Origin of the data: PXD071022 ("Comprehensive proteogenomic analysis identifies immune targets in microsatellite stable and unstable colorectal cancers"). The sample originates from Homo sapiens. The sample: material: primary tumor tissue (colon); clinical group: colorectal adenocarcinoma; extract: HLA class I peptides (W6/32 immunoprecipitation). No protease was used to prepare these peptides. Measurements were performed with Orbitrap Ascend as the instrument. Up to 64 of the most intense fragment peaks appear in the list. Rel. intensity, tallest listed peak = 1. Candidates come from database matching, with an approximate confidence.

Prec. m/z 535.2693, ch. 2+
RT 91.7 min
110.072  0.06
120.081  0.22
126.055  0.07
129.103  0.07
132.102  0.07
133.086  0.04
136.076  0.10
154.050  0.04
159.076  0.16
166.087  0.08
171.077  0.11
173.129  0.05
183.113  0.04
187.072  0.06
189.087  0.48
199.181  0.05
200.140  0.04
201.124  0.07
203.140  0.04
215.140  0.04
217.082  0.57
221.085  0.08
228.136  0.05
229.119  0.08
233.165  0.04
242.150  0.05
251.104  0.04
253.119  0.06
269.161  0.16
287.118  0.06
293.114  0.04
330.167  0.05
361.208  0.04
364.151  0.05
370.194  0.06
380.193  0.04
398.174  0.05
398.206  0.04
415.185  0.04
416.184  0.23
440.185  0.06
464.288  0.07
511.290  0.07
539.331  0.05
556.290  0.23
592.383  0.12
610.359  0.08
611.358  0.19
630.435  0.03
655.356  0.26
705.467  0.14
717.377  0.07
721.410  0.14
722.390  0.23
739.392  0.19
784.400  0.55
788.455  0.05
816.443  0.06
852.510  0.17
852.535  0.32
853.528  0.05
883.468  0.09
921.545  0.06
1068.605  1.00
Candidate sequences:
- DAVEVFFSR, probability 99%
Modified residues: none
Formula: C49H72N12O15
Theoretical neutral mass: 1068.5240 Da
Explained intensity: 20%
Bonds covered: 4 of 8
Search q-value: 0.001
Source protein: Alpha/beta hydrolase domain-containing protein 17C (ABHD17C, Q6PCB6)
Protein positions: 105-113
Protein's organism: Homo sapiens
Precursor neutral mass: 1068.524 Da
Order not fixed by the main ion series: D1-A2, F6-R9
Matched peaks: y6 = 784.400, y5 = 655.356, y4 = 556.290, Imm-F = 120.081, a2 = 159.076, y7 = 883.468, b2 = 187.072, b4 = 415.185
Looks chimeric with: SEIQVLEHL [z=2] - y1 = 132.102, b2 = 217.082, y2 = 269.161, b3 = 330.167, y3 = 398.206, y4 = 511.290, y5 = 610.359